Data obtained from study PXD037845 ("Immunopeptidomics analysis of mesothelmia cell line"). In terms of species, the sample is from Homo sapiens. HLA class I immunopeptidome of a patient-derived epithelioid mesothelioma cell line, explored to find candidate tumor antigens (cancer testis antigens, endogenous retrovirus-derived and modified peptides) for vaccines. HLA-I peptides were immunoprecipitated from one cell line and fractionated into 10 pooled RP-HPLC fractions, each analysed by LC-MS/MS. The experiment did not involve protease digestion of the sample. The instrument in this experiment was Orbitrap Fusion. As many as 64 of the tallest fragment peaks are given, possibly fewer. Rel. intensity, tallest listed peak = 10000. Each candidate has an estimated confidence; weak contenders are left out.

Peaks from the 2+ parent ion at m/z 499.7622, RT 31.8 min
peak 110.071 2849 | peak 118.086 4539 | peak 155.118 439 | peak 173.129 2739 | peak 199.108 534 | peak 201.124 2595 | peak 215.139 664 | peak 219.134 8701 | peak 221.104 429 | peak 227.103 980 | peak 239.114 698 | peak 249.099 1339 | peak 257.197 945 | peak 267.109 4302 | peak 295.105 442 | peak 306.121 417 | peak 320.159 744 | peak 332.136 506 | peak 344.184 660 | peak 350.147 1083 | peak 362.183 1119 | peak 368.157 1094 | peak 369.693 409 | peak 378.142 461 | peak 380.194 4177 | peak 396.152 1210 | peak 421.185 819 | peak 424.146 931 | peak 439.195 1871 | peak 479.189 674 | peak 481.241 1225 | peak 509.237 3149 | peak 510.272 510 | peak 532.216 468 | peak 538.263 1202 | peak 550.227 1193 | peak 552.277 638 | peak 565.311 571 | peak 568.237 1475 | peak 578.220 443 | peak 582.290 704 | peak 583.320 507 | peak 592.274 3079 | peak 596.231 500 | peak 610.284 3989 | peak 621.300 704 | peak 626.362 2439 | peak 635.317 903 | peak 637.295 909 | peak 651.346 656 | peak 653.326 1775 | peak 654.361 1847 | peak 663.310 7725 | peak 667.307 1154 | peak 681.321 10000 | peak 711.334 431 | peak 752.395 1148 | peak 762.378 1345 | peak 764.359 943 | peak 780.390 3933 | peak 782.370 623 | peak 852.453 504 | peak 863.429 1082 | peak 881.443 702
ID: LEHETAVTV
Confidence in the match: firm, 99%
Chemical formula: C43H71N11O16; Monoisotopic mass: 997.5080 Da; Share of listed intensity explained: 72%; Bond coverage: 6 of 8; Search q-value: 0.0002; Protein match: A-kinase anchor protein 12 (AKAP12, Q02952); Position in protein: 1358-1366; Taxon: Homo sapiens; Precursor neutral mass: 997.510 Da; Residues the ladder does not order: L1-H3
Annotated peaks:
ion	m/z
b6	681.321
y2	219.134
b6-H2O	663.310
y1	118.086
internal EH	267.109
b3	380.194
b5	610.284
b7	780.390
b4	509.237
b5-H2O	592.274
immonium H	110.071
y2-H2O	201.124
internal HETA	439.195
a6	653.326
b7-H2O	762.378
internal EH-H2O	249.099
a4	481.241
internal EHE	396.152
a7	752.395
b3-H2O	362.183
internal HET	368.157
internal HET-H2O	350.147
b8-H2O	863.429
a5	582.290
b8	881.443
internal EH-CO	239.114
a2	215.139
internal EHE-H2O	378.142
y7-H2O(2+)	369.693